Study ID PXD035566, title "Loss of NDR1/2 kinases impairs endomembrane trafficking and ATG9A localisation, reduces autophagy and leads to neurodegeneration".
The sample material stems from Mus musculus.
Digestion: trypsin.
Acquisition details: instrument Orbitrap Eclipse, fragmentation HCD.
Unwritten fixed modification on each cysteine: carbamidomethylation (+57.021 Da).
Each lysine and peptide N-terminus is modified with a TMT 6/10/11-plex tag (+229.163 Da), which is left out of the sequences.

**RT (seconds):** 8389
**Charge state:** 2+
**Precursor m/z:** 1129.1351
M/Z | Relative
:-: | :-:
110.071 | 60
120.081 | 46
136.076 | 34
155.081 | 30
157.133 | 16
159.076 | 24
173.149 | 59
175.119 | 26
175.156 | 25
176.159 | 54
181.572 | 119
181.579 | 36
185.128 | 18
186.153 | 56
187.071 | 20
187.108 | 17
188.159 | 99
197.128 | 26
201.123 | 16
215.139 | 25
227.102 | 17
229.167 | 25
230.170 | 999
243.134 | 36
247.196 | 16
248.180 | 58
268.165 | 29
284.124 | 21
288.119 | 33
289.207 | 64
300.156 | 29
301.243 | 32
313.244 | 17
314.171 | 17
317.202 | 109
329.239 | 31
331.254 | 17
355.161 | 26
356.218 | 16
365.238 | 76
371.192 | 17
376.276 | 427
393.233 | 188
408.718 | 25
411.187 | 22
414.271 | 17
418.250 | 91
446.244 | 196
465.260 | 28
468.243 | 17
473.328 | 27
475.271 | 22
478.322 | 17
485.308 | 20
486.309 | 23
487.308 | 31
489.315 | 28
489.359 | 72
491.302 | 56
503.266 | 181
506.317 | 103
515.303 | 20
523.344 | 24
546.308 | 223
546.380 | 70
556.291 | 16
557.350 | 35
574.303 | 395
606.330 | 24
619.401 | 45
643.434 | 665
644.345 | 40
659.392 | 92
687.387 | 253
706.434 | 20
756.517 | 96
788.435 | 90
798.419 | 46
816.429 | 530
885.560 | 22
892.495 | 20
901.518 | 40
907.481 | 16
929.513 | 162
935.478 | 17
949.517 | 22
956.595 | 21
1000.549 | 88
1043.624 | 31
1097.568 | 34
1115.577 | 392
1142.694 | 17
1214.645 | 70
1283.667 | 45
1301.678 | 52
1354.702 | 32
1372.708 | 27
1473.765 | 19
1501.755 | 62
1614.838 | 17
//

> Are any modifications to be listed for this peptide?
Nope.

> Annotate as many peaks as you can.
376.276 = y1 +K | 489.359 = y2 +L | 546.380 = y3 +G | 643.434 = y4 +P | 756.517 = y5 +L | 885.560 = y6 +E | 956.595 = y7 +A | 1043.624 = y8 +S | 1142.694 = y9 +V | 317.202 = b1 +S | 446.244 = b2 +E | 503.266 = b3 +G | 574.303 = b4 +A | 687.387 = b5 +L | 816.429 = b6 +E | 929.513 = b7 +L | 1000.549 = b8 +A | 1115.577 = b9 +D | 1214.645 = b10 +V | 1301.678 = b11 +S | 1372.708 = b12 +A | 1501.755 = b13 +E | 1614.838 = b14 +L | 556.291 = b4-H2O | 798.419 = b6-H2O | 1097.568 = b9-H2O | 1283.667 = b11-H2O | 1354.702 = b12-H2O | 289.207 = a1 | 418.250 = a2 | 475.271 = a3 | 546.308 = a4 | 659.392 = a5 | 788.435 = a6 | 901.518 = a7 | 1473.765 = a13 | 155.081 = internal-PG | 157.133 = internal-AL-CO | 159.076 = internal-SA | 185.128 = internal-AL | 187.071 = internal-EG | 187.108 = internal-VS | 215.139 = internal-LE-CO | 243.134 = internal-LE | 268.165 = internal-LPG | 288.119 = internal-SAE | 300.156 = internal-LAD | 314.171 = internal-ALE | 356.218 = internal-LEL | 371.192 = internal-EGAL | 230.170 = whole tag

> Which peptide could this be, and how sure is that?
SEGALELADVSAELPGLK
Posterior probability: 0.99
Further peaks fit a co-eluting peptide: YILSGEGAGTIFVIDDK, charge 2, m/z 1128.63; its peaks: 491.302 = y2 | 506.317 = b2 | 606.330 = y3 | 619.401 = b3 | 706.434 = b4 | 892.495 = b6 | 949.517 = b7